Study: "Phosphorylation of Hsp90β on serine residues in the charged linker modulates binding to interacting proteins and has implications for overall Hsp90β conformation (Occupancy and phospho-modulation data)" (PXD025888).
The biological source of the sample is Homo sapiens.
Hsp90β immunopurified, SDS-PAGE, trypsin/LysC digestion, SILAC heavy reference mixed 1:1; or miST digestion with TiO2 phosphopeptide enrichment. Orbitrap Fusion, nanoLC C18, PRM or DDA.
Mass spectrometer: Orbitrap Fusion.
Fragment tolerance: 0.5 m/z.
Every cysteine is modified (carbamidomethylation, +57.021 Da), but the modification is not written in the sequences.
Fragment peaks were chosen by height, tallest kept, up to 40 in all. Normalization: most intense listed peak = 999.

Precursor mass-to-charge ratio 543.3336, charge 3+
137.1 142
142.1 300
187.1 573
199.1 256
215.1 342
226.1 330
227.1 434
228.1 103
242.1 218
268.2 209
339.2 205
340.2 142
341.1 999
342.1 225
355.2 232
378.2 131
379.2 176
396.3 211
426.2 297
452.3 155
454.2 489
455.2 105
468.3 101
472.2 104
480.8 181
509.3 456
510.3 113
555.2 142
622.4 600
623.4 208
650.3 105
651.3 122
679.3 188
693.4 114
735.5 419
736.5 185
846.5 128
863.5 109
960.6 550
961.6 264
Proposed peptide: ITPENLPQILLQLK[Label:13C(6)15N(2)], probability 0.99
Elemental formula: C69[13C]6H130N16[15N]2O21; Calculated mass: 1626.9800 Da; Protein match: Matrin-3 (MATR3, P43243); Position in protein: 133-146; Organism: Homo sapiens; Precursor neutral mass: 1626.979 Da
Peak labels: 268.2 is y2; 396.3 is y3; 509.3 is y4; 622.4 is y5; 735.5 is y6; 863.5 is y7; 960.6 is y8; 480.8 is y8++; 215.1 is b2; 555.2 is b5; 137.1 is y1-H2O; 378.2 is y3-H2O; 379.2 is y3-NH3; 650.3 is b6-H2O; 651.3 is b6-NH3; 187.1 is a2; 510.3 is y4 iso1; 623.4 is y5 iso1; 736.5 is y6 iso1; 961.6 is y8 iso1